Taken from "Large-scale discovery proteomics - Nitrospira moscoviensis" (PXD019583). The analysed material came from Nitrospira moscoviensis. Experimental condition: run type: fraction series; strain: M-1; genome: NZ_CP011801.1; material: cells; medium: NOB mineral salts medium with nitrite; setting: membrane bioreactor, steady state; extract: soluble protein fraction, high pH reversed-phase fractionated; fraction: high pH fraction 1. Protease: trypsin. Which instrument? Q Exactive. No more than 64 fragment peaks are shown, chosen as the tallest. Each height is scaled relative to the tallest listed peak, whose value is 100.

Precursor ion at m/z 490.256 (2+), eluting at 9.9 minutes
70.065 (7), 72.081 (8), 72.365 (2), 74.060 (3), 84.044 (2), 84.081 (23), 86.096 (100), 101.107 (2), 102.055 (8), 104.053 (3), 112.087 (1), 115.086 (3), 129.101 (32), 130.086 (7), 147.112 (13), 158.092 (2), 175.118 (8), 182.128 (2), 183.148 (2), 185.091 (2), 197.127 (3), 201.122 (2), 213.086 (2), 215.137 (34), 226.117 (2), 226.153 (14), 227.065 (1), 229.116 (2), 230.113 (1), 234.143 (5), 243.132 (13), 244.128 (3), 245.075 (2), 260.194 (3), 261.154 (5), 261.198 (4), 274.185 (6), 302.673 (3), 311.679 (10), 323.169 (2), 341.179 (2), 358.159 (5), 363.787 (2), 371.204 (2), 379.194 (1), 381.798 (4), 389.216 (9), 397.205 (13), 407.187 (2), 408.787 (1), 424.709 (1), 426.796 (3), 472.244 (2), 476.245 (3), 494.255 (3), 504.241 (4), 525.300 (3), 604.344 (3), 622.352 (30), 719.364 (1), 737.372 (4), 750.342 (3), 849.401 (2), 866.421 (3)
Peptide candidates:
1) LEDPKYSK [confident]
Mods: none | Chemical formula: C44H70N10O15 | Share of listed intensity explained: 80% | Backbone bonds with an ion: 7 of 7 | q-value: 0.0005 | Protein's organism: Nitrospira moscoviensis | Measured neutral mass: 978.497 Da | Order not fixed by the main ion series: none
Ion assignments:
70.065 7 imm(P)
72.081 8 unknown
72.365 2 unknown
74.060 3 unknown
84.044 2 imm(E-18)
84.081 23 imm(K-17)
86.096 100 imm(L/I)
101.107 2 imm(K)
102.055 8 imm(E)
104.053 3 unknown
112.087 1 unknown
115.086 3 unknown
129.101 32 y(1)-18
130.086 7 y(1)-17
147.112 13 y(1)
158.092 2 unknown
175.118 8 unknown
182.128 2 unknown
183.148 2 unknown
185.091 2 int. DP-28
197.127 3 unknown
201.122 2 unknown
213.086 2 int. DP
215.137 34 a(2)
226.117 2 unknown
226.153 14 int. PK
227.065 1 int. ED-18
229.116 2 unknown
230.113 1 unknown
234.143 5 y(2)
243.132 13 b(2)
244.128 3 unknown
245.075 2 int. ED
260.194 3 unknown
261.154 5 unknown
261.198 4 unknown
274.185 6 unknown
302.673 3 y(5)-18^2
311.679 10 y(5)^2
323.169 2 unknown
341.179 2 int. DPK
358.159 5 b(3)
363.787 2 unknown
371.204 2 unknown
379.194 1 y(3)-18
381.798 4 unknown
389.216 9 int. PKY
397.205 13 y(3)
407.187 2 unknown
408.787 1 unknown
424.709 1 y(7)-18^2
426.796 3 unknown
472.244 2 unknown
476.245 3 int. PKYS
494.255 3 unknown
504.241 4 int. DPKY
525.300 3 y(4)
604.344 3 y(5)-18
622.352 30 y(5)
719.364 1 y(6)-18
737.372 4 y(6)
750.342 3 unknown
849.401 2 unknown
866.421 3 y(7)